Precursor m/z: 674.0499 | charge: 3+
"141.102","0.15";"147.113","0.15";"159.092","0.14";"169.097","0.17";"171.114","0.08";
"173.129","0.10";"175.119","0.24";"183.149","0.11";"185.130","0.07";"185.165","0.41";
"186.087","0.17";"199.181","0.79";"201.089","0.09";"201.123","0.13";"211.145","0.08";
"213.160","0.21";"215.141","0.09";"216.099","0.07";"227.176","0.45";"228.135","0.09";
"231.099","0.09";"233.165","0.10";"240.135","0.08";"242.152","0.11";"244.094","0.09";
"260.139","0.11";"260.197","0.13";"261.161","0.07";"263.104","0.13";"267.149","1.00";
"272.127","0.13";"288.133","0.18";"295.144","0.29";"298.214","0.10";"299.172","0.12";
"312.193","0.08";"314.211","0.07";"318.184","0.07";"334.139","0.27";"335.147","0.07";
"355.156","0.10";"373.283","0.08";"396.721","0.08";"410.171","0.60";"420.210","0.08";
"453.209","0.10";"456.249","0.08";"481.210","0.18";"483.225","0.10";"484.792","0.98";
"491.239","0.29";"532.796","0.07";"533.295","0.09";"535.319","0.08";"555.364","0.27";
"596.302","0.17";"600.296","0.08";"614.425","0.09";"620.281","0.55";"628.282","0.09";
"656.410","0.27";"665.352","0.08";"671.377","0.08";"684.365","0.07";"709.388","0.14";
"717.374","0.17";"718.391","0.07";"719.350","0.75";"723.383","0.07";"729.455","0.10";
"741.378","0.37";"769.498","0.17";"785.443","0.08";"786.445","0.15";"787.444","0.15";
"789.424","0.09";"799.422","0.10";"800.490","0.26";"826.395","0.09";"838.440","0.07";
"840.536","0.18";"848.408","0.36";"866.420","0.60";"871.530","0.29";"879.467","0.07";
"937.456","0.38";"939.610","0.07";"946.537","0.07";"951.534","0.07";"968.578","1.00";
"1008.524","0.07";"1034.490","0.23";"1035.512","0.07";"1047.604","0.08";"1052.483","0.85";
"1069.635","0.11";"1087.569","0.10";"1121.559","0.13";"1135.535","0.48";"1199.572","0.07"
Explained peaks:
y1	147.113
y2	260.197
y3	373.283
y5	614.425
y6	729.455
y7	800.490
y8	871.530
y9	968.578
y9 2+	484.792
y10	1069.635
y10 2+	535.319
b2	227.176
b3	298.214
b7	684.365
b8	741.378
b9	838.440
a2	199.181
internal PAA	240.135
internal AN[+0.9840]G	244.094
internal AEA	272.127
internal PLT	312.193
internal PAADQ	483.225
internal PAADQI	596.302
Best match: IIAEAAN[+0.9840]GPLTPAADQILLK
Confidence: 0.95
Explained intensity: 29%; Cleavages seen: 14 of 19; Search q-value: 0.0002; Taxon: Psylliodes chrysocephalus; Measured neutral mass: 2019.128 Da; Residues whose order the peaks leave open: E4-N7, Q16-I17

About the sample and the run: Material from Psylliodes chrysocephalus was analysed. The sample: material: whole body, adult females (pool of 4). The sample was digested using trypsin. Instrument: Q Exactive (fragmentation by HCD).